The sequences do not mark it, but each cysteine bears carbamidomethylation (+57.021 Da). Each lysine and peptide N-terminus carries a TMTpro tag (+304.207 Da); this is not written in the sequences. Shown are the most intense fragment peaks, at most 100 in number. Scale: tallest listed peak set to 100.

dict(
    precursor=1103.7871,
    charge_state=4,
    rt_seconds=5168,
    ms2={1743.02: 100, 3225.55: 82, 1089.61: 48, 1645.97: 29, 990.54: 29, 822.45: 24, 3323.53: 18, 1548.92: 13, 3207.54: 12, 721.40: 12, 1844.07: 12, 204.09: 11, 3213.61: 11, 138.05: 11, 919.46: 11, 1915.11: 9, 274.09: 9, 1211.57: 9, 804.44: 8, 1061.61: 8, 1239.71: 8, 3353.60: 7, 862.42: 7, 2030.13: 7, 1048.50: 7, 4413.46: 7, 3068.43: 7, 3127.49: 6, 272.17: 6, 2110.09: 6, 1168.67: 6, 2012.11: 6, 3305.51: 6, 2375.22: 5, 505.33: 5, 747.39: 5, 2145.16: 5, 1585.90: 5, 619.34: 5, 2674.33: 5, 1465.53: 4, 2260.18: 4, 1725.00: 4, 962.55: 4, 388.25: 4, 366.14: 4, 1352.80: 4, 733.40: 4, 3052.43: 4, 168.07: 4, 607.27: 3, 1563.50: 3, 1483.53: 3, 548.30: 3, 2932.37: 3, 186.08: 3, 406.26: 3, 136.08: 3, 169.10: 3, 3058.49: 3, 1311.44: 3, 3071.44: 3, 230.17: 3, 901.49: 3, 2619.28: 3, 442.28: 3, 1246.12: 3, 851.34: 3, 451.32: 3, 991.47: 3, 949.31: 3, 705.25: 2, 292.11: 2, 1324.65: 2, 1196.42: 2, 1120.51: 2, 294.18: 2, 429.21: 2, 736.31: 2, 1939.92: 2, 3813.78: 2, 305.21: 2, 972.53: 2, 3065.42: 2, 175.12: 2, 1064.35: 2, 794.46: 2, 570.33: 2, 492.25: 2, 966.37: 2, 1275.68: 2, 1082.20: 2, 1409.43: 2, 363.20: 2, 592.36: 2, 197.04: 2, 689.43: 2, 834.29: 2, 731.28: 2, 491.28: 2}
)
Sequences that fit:
* TVSETPAVPPVS[Phospho]EDEDDDDDATPPPVIAPRPEHTK - 99%
Modified residues: phosphorylation on S12
Calculated monoisotopic mass: 4411.1241 Da
Mass error: -1.1 ppm
Intensity explained: 66%
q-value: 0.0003
Protein: Serine/threonine-protein kinase PAK 1 (Pak1, P35465)
Species: Rattus norvegicus
Peaks accounted for:
| m/z | ion |
|---|---|
| 451.32 | y1 |
| 689.43 | y3 |
| 1168.67 | y7 |
| 1239.71 | y8 |
| 1352.80 | y9 |
| 1548.92 | y11 |
| 1645.97 | y12 |
| 1743.02 | y13 |
| 1844.07 | y14 |
| 1915.11 | y15 |
| 2030.13 | y16 |
| 2145.16 | y17 |
| 2260.18 | y18 |
| 2375.22 | y19 |
| 2619.28 | y21 |
| 3323.53 | y27 |
| 406.26 | b1 |
| 505.33 | b2 |
| 592.36 | b3 |
| 721.40 | b4 |
| 822.45 | b5 |
| 990.54 | b7 |
| 1089.61 | b8 |
| 1725.00 | y13-H2O |
| 2012.11 | y16-H2O |
| 2932.37 | y24-H3PO4 |
| 3225.55 | y27-H3PO4 |
| 3305.51 | y27-H2O |
| 804.44 | b5-H2O |
| 901.49 | b6-H2O |
| 972.53 | b7-H2O |
| 794.46 | a5 |
| 962.55 | a7 |
| 1061.61 | a8 |
| 169.10 | int. PA |
| 294.18 | int. VPP |
| 705.25 | int. PPVS[Phospho]ED |
| 305.21 | cleaved tag |

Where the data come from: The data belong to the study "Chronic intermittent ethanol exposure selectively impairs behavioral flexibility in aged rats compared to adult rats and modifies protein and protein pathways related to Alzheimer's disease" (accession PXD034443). The sample comes from Rattus norvegicus. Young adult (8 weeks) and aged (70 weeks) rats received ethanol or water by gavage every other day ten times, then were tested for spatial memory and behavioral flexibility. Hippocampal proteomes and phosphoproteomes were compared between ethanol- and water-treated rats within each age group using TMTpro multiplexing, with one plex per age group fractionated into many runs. Experimental condition: material: hippocampus; time: young adult (8 weeks old at start); extract: phosphopeptide enrichment; tmt mix: ethanol gavage and water gavage rats; fraction: 3. The protease here was trypsin. Instrument used: Q Exactive HF.